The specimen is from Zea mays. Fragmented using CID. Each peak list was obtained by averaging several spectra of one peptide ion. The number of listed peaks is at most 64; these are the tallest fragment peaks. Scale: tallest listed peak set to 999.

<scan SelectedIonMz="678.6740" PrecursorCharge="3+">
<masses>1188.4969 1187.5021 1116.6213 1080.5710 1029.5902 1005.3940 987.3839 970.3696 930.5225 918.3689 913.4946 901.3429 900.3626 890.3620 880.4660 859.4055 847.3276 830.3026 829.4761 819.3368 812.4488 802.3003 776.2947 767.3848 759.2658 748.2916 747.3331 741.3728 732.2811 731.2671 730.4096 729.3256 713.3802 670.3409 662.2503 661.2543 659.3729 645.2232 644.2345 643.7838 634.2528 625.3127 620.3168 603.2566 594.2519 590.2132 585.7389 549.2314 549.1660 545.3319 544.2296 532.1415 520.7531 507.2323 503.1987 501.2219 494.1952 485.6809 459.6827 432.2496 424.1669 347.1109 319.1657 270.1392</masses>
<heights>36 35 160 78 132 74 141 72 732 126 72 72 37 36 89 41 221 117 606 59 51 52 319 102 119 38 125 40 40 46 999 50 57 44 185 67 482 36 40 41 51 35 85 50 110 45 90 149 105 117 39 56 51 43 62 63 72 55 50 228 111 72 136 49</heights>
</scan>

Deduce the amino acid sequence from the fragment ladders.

Neutral precursor mass: 2033.000 Da, from m/z 678.6740 at charge 3+.

y series, C-terminal residue first, counted from water plus a proton (19.018):
y 319.1657: +300.1479 = a gap that this step does not resolve
y 432.2496: +113.0839 = L/I
y 545.3319: +113.0823 = L/I
y 659.3729: +114.0410 = N
y 730.4096: +71.0367 = A
y 829.4761: +99.0665 = V
y 930.5225: +101.0464 = T
y 1029.5902: +99.0677 = V
y 1116.6213: +87.0311 = S
Interval from the last y ion to the full peptide (MH+): 917.39 = a gap that this step does not resolve

Series: b; read from: N-terminus; start: a proton (1.007):
b 347.1109: +346.1036 = a gap that this step does not resolve
b 549.1660: +202.0551 = perhaps D + S (order unknown)
b 662.2503: +113.0843 = L/I
b 776.2947: +114.0444 = N
b 847.3276: +71.0329 = A
b 918.3689: +71.0413 = A
b 1005.3940: +87.0251 = S

From these steps alone: {346.1036}{202.0551}LNAASVTVANLL{300.1479}. L stands for leucine or isoleucine, which have the same mass.

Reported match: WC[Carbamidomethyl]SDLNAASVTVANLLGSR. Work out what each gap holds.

- WC[Carbamidomethyl]: calculated 346.110, observed 346.1036
- SD: calculated 202.059, observed 202.0551
- GSR: calculated 300.155, observed 300.1479
The whole peptide comes to 2033.000 Da, against 2033.000 measured.

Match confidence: 0.99
Fragment annotation: 319.1657 -> y3 | 432.2496 -> y4 | 545.3319 -> y5 | 659.3729 -> y6 | 730.4096 -> y7 | 829.4761 -> y8 | 930.5225 -> y9 | 1029.5902 -> y10 | 1116.6213 -> y11 | 347.1109 -> b2 | 549.1660 -> b4 | 662.2503 -> b5 | 776.2947 -> b6 | 847.3276 -> b7 | 918.3689 -> b8 | 1005.3940 -> b9 | 713.3802 -> y7-NH3 | 812.4488 -> y8-NH3 | 913.4946 -> y9-NH3 | 644.2345 -> b5-H2O | 759.2658 -> b6-NH3 | 830.3026 -> b7-NH3 | 901.3429 -> b8-NH3 | 987.3839 -> b9-H2O | 1187.5021 -> b11-H2O | 634.2528 -> a5 | 748.2916 -> a6 | 819.3368 -> a7 | 890.3620 -> a8 | 1188.4969 -> b11-H2O iso1